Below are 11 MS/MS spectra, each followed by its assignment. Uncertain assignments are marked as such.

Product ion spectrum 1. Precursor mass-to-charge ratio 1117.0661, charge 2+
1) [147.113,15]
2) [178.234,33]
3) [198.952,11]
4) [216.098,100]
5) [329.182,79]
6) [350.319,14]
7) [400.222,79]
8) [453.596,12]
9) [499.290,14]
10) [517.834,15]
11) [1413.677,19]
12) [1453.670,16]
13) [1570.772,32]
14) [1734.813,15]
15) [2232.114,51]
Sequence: SQLAVYTDKYDEFQNALVK isolated at M+1 0.90
Fragment ions:
147.11: y1
1570.77: y13
216.10: b2
329.18: b3
400.22: b4
499.29: b5
1413.68: b12
2232.11: parent

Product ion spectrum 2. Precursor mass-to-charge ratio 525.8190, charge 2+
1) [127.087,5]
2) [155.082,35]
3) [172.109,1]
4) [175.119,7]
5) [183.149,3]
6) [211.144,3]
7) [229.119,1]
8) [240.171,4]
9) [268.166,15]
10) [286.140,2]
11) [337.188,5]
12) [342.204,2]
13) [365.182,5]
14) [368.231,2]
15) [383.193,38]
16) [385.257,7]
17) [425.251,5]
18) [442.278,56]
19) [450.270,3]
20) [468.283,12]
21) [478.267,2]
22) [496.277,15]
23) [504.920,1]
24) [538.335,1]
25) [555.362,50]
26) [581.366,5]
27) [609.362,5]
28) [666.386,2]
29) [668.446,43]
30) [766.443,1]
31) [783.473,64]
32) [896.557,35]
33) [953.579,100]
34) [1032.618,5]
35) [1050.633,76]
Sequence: PGLDLLGPIR 0.99
Fragment ions:
175.12: y1
385.26: y3
442.28: y4
555.36: y5
668.45: y6
783.47: y7
896.56: y8
953.58: y9
155.08: b2
268.17: b3
383.19: b4
496.28: b5
609.36: b6
666.39: b7
368.23: y3-NH3
425.25: y4-NH3
538.34: y5-NH3
766.44: y7-NH3
365.18: b4-H2O
478.27: b5-H2O
127.09: a2
240.17: a3
468.28: a5
581.37: a6
1050.63: parent
183.15: int PI-CO
211.14: int PI
229.12: int LD
286.14: int GLD
342.20: int LDL

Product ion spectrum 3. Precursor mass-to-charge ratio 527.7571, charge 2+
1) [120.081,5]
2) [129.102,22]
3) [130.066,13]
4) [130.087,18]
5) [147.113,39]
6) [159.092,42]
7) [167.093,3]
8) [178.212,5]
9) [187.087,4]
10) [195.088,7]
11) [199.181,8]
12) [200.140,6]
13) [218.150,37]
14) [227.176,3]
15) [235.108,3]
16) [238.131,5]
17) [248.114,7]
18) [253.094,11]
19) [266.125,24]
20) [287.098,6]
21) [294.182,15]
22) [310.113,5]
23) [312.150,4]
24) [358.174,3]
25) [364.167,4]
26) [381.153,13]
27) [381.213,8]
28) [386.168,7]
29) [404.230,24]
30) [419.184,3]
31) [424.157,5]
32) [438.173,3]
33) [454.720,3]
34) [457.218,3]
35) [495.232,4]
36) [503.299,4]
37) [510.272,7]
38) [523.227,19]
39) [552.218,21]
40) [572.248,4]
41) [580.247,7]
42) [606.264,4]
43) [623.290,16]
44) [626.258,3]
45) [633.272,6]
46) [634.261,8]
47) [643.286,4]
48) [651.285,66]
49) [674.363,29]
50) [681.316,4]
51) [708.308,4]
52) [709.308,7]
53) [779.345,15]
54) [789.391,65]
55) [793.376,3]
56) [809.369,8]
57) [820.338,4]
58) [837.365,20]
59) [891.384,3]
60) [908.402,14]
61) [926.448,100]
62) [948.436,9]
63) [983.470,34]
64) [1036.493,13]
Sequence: AGHDGNVWAK 0.99
Fragment ions:
147.11: y1
218.15: y2
404.23: y3
503.30: y4
674.36: y6
789.39: y7
926.45: y8
983.47: y9
266.13: b3
381.15: b4
438.17: b5
552.22: b6
651.29: b7
837.37: b8
419.18: b8(2+)
908.40: b9
129.10: y1-H2O
130.09: y1-NH3
200.14: y2-H2O
454.72: y8-H2O(2+)
248.11: b3-H2O
633.27: b7-H2O
634.26: b7-NH3
820.34: b8-NH3
891.38: b9-NH3
238.13: a3
623.29: a7
809.37: a8
167.09: int GH-CO
195.09: int GH
253.09: int HD
287.10: int DGN
310.11: int GHD
386.17: int DGNV
424.16: int HDGN
457.22: int GNVW
159.09: Imm-W

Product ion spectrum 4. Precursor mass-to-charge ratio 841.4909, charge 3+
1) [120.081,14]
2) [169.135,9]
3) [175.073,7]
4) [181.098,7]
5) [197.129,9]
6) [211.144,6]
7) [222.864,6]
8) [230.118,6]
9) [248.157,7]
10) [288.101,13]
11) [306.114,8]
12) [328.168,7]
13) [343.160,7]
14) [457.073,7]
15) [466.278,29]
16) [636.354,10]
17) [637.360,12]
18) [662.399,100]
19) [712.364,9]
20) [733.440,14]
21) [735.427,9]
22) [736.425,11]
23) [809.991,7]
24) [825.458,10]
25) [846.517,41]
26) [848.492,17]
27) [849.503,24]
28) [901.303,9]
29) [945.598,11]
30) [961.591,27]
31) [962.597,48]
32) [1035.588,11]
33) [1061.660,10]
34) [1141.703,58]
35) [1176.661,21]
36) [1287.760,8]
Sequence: LQVDQQLPLPTFPVVLAPVPPPR isolated at M+1 0.90
Fragment ions:
466.28: y4
662.40: y6
733.44: y7
846.52: y8
945.60: y9
1141.70: y11
712.36: b6
825.46: b7
1035.59: b9
735.43: y14-NH3(2+)
169.14: int PV-CO
197.13: int PV
211.14: int LP
343.16: int QVD
120.08: Imm-F

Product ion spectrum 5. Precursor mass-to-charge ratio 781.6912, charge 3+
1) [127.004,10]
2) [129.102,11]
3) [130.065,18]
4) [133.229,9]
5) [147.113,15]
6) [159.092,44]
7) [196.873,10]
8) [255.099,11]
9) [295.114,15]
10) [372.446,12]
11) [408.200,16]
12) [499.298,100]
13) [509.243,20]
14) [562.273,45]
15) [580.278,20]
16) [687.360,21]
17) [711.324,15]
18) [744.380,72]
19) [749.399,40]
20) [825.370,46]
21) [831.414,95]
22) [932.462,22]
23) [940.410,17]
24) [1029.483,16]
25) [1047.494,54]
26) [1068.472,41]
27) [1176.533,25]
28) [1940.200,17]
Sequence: (+43.01)-NHLTAMNWGVEDTSGGMPLNR 0.90
Fragment ions:
499.30: y4
687.36: y6
744.38: y7
831.41: y8
932.46: y9
1047.49: y10
1176.53: y11
295.11: b2
408.20: b3
509.24: b4
580.28: b5
711.32: b6
825.37: b7
1068.47: b9
1029.48: y10-H2O
562.27: b5-H2O
159.09: Imm-W

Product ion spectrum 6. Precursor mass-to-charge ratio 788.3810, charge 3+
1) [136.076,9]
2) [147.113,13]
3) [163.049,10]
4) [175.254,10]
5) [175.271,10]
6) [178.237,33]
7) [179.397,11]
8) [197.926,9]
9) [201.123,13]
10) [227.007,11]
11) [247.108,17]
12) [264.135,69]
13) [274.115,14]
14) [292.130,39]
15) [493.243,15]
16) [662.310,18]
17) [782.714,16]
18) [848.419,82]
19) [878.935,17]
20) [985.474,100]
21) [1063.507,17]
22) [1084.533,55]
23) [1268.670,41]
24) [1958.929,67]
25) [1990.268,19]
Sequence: QYISN(+0.98)AC(+57.02)GTVALVHSVANNTDK 0.90
Fragment ions:
147.11: y1
662.31: y6
848.42: y8
985.47: y9
493.24: y9(2+)
1084.53: y10
1268.67: y12
878.94: y17(2+)
1958.93: y19
292.13: b2
274.12: b2-H2O
264.14: a2
782.71: parent-NH3(3+)
201.12: int IS
136.08: Imm-Y

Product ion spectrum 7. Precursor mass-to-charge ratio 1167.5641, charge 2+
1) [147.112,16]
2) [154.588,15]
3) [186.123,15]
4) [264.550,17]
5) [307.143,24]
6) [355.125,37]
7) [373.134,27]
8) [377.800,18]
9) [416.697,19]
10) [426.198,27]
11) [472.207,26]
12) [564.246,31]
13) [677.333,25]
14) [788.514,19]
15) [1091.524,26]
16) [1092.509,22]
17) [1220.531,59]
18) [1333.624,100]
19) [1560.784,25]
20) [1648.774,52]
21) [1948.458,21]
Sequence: EENVTLSQVLEADDILQEC(+57.02)K isolated at M+1 0.98
Fragment ions:
147.11: y1
307.14: y2
564.25: y4
677.33: y5
1091.52: y9
1220.53: y10
1333.62: y11
1560.78: y13
373.13: b3
472.21: b4
355.13: b3-H2O

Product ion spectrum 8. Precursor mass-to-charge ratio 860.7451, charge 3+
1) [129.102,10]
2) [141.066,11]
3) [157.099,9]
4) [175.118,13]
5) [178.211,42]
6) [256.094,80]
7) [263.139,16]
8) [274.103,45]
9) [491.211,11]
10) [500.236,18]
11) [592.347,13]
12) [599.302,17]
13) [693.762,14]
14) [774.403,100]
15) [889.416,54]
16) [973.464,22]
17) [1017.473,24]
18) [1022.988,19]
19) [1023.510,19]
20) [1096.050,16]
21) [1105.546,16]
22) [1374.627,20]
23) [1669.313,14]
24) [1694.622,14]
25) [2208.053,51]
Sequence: GTDVYVSNLKEEEVQN(+0.98)SHDFIR 0.75
Fragment ions:
175.12: y1
889.42: y7
1017.47: y8
1374.63: y11
973.46: y16(2+)
2208.05: y18
274.10: b3
500.24: y8-H2O(2+)
141.07: b2-H2O
256.09: b3-H2O
263.14: int VY

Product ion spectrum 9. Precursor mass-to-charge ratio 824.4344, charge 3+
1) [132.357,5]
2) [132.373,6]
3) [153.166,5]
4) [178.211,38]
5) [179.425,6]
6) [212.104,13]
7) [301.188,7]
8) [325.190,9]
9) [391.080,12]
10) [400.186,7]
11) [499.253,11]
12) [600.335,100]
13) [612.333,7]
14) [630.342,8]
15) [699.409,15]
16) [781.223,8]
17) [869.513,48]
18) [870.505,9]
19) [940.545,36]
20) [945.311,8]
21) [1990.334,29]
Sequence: TSQTVLN(+0.98)GTDIESALAGIVPNIEK 0.60
Fragment ions:
600.34: y5
699.41: y6
869.51: y8
940.55: y9
630.34: b6
400.19: b4-H2O
499.25: b5-H2O
612.33: b6-H2O
212.10: int PN
325.19: int PNI

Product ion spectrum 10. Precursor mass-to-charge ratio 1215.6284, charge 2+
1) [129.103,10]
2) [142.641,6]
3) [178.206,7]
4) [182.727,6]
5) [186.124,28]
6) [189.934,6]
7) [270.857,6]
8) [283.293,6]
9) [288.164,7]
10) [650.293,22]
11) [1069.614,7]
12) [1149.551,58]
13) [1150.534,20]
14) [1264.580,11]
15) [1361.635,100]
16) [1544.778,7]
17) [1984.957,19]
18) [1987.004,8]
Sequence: LFGKPIVQWPN(+0.98)GITIDQMSER 0.85
Fragment ions:
650.29: y5
1149.55: y10
1264.58: y11
1361.64: y12
1984.96: y17
1069.61: b9
186.12: int GK

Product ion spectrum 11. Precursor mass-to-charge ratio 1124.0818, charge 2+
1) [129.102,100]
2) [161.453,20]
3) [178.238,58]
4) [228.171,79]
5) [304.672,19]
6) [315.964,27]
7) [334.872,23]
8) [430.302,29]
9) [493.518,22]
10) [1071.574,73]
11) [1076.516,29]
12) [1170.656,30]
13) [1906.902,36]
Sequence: VKIEEMNTMVQQQQEAVIK isolated at M+1 0.60
Fragment ions:
430.30: y4
1071.57: y9
1170.66: y10
228.17: b2
1076.52: b9
129.10: y1-H2O

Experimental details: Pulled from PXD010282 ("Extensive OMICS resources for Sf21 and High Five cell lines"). Organisms in this study: Spodoptera frugiperda and Trichoplusia ni. Enzymatic digestion was performed using trypsin. The peak lists were processed by MaxQuant, which moves fragments of known charge to their 1+ m/z.